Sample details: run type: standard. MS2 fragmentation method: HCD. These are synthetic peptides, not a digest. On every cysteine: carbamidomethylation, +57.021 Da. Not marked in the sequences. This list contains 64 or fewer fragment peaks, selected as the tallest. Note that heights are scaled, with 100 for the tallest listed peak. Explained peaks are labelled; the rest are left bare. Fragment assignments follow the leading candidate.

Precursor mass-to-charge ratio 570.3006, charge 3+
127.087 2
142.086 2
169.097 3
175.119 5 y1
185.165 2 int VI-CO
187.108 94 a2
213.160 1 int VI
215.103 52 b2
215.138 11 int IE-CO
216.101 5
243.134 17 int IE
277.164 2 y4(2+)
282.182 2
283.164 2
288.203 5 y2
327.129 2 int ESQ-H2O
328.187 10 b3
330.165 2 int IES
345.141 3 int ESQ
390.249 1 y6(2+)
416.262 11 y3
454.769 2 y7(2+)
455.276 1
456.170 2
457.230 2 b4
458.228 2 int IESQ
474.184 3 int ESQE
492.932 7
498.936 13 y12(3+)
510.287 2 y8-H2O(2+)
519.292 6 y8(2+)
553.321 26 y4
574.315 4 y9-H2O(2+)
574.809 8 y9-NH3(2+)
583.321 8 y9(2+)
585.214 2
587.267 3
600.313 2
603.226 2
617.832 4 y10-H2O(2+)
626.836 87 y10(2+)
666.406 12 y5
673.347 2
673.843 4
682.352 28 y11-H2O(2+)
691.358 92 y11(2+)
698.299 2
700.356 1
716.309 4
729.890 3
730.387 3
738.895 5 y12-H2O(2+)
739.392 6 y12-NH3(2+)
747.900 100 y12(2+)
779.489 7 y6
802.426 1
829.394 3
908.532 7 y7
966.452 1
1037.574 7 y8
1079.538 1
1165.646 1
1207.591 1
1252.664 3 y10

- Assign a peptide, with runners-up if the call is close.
  DVIESQEELIHQLR 99%